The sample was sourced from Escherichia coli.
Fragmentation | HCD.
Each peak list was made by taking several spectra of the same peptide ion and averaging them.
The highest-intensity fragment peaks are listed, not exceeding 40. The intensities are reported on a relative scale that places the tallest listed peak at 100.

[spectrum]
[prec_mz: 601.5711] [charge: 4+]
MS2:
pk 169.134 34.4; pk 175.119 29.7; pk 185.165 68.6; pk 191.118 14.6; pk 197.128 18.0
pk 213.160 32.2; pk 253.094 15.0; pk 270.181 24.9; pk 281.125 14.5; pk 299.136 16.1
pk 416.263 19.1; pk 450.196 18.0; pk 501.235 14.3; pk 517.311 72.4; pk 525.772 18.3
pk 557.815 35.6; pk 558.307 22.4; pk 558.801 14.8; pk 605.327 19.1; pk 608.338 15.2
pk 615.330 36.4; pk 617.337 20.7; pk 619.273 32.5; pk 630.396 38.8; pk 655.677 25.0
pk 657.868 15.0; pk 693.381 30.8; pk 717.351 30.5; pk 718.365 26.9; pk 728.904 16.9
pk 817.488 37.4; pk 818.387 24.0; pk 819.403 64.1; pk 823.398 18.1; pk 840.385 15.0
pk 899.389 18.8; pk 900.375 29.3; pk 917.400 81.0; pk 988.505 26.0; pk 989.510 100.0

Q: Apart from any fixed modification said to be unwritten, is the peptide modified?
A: Yes. Modification entry: cyclisation to pyroglutamate on Q1 and deamidation on N11.

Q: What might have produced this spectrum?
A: Q(-17.03)TLIDHLNQKN(+0.98)SGPDKLTLQR, 90% or Q(-17.03)TLIDHLN(+0.98)QKNSGPDKLTLQR, 5%
Positional isomers that this scan does not fully resolve.

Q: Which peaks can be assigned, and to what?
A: 175.119 y1 | 416.263 y3 | 517.311 y4 | 557.815 y10^2 | 615.330 y11^2 | 617.337 y16^3 | 630.396 y5 | 655.677 y17^3 | 717.351 b13^2 | 823.398 b15^2

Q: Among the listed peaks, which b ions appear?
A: b13 and b15.

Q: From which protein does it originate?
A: Translation initiation factor IF-2 (infB, P0A705), residues 43 to 63.

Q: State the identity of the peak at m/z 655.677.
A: m/z 655.677 is y17^3: the last 17 residues (DHLNQKNSGPDKLTLQR), charge 3+.